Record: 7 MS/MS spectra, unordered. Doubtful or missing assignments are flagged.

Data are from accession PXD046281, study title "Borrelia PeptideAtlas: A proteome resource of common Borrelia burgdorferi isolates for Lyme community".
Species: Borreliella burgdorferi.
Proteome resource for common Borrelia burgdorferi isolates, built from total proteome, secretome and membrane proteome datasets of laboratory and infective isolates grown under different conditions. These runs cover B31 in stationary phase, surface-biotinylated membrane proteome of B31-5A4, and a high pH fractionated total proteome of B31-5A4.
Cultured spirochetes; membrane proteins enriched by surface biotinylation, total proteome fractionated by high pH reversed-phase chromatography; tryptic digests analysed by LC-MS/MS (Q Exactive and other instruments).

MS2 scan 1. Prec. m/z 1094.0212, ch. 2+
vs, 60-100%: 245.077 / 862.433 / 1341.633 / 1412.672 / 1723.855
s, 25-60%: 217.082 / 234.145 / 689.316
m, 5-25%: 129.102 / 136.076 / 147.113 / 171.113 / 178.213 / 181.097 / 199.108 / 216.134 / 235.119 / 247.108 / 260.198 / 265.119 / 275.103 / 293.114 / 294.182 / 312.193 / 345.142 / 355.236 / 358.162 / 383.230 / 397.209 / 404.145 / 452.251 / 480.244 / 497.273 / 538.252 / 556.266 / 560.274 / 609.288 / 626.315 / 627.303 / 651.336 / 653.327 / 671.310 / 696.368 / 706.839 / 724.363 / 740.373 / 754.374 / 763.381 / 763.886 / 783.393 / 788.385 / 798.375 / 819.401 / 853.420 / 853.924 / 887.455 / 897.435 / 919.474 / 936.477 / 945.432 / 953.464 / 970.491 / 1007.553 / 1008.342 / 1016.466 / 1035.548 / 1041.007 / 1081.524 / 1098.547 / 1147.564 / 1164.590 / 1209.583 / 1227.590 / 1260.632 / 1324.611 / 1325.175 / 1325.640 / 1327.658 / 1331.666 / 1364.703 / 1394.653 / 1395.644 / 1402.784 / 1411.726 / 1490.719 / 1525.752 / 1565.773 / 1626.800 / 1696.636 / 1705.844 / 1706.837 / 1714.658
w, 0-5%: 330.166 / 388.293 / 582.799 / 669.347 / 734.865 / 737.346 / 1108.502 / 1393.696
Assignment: no confident match
Precursor neutral mass: 2186.028 Da

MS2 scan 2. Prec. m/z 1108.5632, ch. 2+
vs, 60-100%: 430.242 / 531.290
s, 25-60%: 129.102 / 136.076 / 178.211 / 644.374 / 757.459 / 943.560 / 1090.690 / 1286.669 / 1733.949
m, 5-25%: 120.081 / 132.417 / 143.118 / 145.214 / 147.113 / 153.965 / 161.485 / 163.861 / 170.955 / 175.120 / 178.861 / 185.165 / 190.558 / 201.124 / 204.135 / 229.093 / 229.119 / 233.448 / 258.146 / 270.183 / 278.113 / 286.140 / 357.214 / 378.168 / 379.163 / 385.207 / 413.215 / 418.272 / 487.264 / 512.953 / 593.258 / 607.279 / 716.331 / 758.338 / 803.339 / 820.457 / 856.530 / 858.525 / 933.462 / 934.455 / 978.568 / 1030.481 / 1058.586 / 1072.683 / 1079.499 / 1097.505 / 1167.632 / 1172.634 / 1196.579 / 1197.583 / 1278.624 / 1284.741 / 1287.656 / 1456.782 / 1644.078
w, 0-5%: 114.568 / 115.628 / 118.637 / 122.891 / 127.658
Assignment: not identified
Precursor neutral mass: 2215.112 Da

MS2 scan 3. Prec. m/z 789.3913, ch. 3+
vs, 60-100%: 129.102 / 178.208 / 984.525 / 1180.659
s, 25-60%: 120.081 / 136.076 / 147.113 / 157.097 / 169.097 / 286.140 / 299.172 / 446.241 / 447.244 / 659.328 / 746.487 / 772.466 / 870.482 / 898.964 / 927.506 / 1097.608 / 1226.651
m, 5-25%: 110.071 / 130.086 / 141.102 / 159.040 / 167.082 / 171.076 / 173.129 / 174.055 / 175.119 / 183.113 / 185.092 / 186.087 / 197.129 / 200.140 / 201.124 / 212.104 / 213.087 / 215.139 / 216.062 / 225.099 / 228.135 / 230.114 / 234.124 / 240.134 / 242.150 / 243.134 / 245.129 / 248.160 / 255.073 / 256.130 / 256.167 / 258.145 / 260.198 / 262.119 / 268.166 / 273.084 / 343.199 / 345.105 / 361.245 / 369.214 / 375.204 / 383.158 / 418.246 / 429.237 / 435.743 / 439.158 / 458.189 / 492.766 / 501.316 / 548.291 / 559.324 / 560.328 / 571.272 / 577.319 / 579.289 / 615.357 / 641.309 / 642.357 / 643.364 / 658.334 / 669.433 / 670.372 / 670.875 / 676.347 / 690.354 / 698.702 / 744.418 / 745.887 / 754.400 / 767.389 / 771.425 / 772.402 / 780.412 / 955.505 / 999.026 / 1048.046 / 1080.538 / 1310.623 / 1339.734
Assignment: (ac)-DGGPSLDDNLIEIGGPSANPTKR at M+1
Confidence in the match: 0.99
Modifications: acetylation on the N-terminus
Molecular formula: C99H161N29O38
Monoisotopic mass: 2364.1557 Da
Explained intensity: 23%
Precursor neutral mass: 2365.152 Da (M+1 peak)
Assigned peaks:
175.119	y1+
212.104	internal GGP
228.135	internal IGG
256.130	internal PSA
345.105	internal DDN
435.743	y8++
458.189	internal LDDN
492.766	y10++
501.316	y4+
615.357	y5+
670.372	y13++
670.875	y13++ iso1
698.702	y20+++
870.482	y8+
898.964	y17++
927.506	y9+
955.505	y18++
984.525	y10+
999.026	y19++
1097.608	y11+
1226.651	y12+
1339.734	y13+

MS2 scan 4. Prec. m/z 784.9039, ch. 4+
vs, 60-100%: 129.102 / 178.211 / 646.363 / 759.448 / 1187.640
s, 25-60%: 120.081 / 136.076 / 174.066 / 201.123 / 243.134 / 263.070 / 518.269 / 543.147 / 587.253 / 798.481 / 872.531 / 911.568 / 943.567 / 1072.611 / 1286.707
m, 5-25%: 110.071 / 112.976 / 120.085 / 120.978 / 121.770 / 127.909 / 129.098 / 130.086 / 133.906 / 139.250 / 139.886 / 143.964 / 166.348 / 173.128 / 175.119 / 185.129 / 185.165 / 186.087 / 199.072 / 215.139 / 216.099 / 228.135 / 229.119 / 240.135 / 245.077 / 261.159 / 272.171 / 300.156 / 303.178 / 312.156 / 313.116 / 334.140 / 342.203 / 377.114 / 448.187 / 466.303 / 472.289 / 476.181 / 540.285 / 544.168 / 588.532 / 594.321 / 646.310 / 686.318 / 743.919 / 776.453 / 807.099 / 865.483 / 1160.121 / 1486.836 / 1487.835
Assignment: M(ox)DNVELVFEKDALESIVDEAILKNTGAR at M+1
Confidence in the match: 0.99
Modifications: oxidation on M1
Molecular formula: C135H223N35O48S
Monoisotopic mass: 3134.5805 Da
Explained intensity: 58%
Precursor neutral mass: 3135.586 Da (M+1 peak)
Assigned peaks:
120.081	Imm-F
173.128	internal SI-CO
175.119	y1+
185.129	internal AL
199.072	b2-CH4SO+
201.123	internal SI
215.139	internal EL-CO
216.099	internal NT
229.119	internal VE
243.134	internal EL
245.077	internal DE
263.070	b2+
300.156	internal DAL
303.178	y3+
313.116	b3-CH4SO+
342.203	internal VEL
377.114	b3+
448.187	a4+
472.289	y9++
476.181	b4+
518.269	y5+
594.321	y11++
646.363	y6+
743.919	y14++
759.448	y7+
872.531	y8+
943.567	y9+
1072.611	y10+
1160.121	y21++
1187.640	y11+
1286.707	y12+
1486.836	y14+
1487.835	y14+ iso1

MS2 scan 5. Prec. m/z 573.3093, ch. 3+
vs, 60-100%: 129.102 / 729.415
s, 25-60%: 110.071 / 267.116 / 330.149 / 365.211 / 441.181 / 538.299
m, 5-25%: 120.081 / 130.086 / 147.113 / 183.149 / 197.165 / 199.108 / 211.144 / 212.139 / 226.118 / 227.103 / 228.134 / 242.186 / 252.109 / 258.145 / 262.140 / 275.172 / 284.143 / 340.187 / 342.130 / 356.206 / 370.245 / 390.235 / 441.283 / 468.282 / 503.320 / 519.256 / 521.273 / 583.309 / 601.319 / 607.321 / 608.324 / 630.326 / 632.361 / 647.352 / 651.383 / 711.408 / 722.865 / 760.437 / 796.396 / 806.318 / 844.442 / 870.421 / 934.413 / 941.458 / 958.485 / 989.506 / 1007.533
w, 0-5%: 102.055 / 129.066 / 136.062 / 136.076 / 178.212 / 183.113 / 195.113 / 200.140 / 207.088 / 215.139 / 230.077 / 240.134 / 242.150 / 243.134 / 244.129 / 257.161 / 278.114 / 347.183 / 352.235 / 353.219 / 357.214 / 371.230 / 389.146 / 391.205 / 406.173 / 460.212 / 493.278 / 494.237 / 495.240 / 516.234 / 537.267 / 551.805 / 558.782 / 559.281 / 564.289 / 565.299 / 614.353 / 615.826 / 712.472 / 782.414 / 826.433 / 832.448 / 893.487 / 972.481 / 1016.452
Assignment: no peptide assigned
Precursor neutral mass: 1716.906 Da

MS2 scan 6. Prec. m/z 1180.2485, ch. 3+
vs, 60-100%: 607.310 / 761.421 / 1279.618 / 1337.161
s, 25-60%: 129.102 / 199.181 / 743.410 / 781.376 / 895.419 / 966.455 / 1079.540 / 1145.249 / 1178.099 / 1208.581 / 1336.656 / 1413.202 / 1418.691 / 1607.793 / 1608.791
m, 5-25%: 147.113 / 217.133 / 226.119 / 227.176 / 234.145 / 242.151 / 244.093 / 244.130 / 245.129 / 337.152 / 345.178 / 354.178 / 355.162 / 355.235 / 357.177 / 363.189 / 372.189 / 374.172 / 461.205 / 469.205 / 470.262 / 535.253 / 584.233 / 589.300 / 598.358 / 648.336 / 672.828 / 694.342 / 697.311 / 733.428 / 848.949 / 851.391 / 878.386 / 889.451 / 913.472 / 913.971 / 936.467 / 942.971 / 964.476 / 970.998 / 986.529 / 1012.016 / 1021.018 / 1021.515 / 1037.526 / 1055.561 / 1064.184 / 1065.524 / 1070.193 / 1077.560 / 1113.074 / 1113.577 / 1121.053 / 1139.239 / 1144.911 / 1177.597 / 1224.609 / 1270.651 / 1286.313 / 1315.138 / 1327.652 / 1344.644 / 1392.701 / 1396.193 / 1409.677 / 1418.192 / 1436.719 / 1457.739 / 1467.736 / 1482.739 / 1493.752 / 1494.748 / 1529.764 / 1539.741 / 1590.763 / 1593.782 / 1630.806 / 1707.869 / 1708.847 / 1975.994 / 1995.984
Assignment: LLQDK(ac)YPQNEDIAM(ox)LTNTLAEIANSSPFESK
Confidence in the match: 0.80
Other candidates: (ac)-LLQDKYPQNEDIAM(ox)LTNTLAEIANSSPFESK, probability 0.15
The fragments leave the site open.
Precursor neutral mass: 3537.724 Da
Assigned peaks (top candidate):
129.102	y1-H2O+
147.113	y1+
199.181	a2+
227.176	b2+
234.145	y2+
345.178	y3-H2O+
355.235	b3+
357.177	internal LQD
363.189	y3+
374.172	internal PFE
461.205	internal SPFE
469.205	internal PQNE
470.262	b4+
584.233	internal PQNED
589.300	y5-H2O+
607.310	y5+
694.342	y6+
697.311	internal PQNEDI
781.376	y7+
878.386	y8-NH3+
895.419	y8+
966.455	y9+
1079.540	y10+
1208.581	y11+
1279.618	y12+
1392.701	y13+
1493.752	y14+
1494.748	y14+ iso1
1590.763	y15-NH3+
1607.793	y15+
1608.791	y15+ iso1
1708.847	y16+
1975.994	y19-CH4SO+

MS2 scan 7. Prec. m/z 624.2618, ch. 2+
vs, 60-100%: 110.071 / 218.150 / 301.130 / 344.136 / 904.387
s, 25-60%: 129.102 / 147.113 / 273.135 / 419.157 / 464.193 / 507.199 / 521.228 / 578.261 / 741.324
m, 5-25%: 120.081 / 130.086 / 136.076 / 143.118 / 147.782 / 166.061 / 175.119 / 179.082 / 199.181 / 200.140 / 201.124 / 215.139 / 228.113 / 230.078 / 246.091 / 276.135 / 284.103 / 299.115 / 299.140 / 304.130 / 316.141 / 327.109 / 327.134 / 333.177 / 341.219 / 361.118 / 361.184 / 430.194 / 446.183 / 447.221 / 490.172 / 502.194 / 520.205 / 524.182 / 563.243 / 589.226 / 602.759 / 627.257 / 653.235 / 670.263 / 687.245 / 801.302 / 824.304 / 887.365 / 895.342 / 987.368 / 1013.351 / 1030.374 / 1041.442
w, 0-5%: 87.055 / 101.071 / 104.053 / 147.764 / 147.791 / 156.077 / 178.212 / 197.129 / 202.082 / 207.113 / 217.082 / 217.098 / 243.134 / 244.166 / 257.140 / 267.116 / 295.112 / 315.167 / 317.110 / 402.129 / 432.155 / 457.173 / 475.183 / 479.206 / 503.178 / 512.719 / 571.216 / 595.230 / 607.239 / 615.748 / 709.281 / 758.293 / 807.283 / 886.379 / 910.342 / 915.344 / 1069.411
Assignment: (ac)-YHYYMNDAK at M+1
Confidence in the match: 0.90
Modifications: acetylation on the N-terminus
Molecular formula: C57H75N13O17S
Monoisotopic mass: 1245.5125 Da
Explained intensity: 61%
Precursor neutral mass: 1246.509 Da (M+1 peak)
Assigned peaks:
87.055	Imm-N
104.053	Imm-M
110.071	Imm-H
129.102	y1-H2O+
130.086	y1-NH3+
136.076	Imm-Y
147.113	y1+
200.140	y2-H2O+
201.124	y2-NH3+
202.082	internal ND-CO
218.150	y2+
230.078	internal ND
246.091	internal MN
267.116	internal YM-CO
273.135	internal HY-CO
295.112	internal YM
299.140	internal YY-CO
301.130	internal HY
315.167	y3-H2O+
327.134	internal YY
333.177	y3+
361.118	internal MND
430.194	y4-NH3+
432.155	internal MNDA
447.221	y4+
464.193	internal HYY
512.719	y8-NH3++
521.228	y8++
524.182	internal YMND
578.261	y5+
595.230	internal HYYM
741.324	y6+
886.379	y7-H2O+
887.365	y7-NH3+
904.387	y7+
1041.442	y8+